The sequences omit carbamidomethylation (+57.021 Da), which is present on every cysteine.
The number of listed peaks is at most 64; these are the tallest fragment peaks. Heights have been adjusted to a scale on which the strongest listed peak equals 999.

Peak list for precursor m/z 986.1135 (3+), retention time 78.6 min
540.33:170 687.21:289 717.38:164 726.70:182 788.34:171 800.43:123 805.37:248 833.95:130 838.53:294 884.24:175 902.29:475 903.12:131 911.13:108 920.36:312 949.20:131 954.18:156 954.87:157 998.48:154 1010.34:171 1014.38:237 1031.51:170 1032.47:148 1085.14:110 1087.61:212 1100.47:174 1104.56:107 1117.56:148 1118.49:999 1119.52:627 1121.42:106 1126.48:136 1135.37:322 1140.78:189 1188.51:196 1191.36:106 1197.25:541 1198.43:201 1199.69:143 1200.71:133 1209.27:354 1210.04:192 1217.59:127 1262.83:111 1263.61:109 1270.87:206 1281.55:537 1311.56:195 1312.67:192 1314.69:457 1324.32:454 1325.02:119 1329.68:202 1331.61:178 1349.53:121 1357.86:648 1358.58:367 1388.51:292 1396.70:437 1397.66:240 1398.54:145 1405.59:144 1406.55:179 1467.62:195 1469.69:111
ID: ELSSFID[-18.0106]KGQELCADYSENTFTEYK (moderate) or ELSSFIDKGQE[-18.0106]LCADYSENTFTEYK (very low)
The peaks do not settle the modification site.
From protein: Vitamin D-binding protein (GC, P02774)
Protein positions: 395-419
Organism: Homo sapiens
Observed mass: 2955.319 Da
Annotation, taking the likeliest candidate:
ion	m/z
y(9)+	1118.49
y(23)++	1357.86
y(9)+ isotope	1119.52
y(20)++	1197.25
y(10)+	1281.55
y(7)+	902.29
b(23)++	1324.32
y(11)+	1396.70
b(21)++	1209.27
b(20)++	1135.37
b(16)++	920.36
b(15)++	838.53
y(5)+	687.21
y(11)+ isotope	1397.66
y(8)-NH3+	1014.38
b(10)+	1087.61
y(21)++	1270.87
b(12)+	1329.68
y(12)+	1467.62
y(19)++	1140.78
y(9)-H2O+	1100.47
y(6)+	788.34
y(4)+	540.33
y(8)+	1031.51
y(7)+ isotope	903.12
b(19)++	1085.14
b(16)-H2O++	911.13

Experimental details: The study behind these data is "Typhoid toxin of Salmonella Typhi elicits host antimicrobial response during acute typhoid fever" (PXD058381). Species: Homo sapiens. Conditions of this sample: material: blood plasma, immunodepleted of 14 abundant proteins. The digestion used trypsin. Measured on LTQ Orbitrap Elite (CID). The fragment scans are low resolution (about ±0.5 m/z).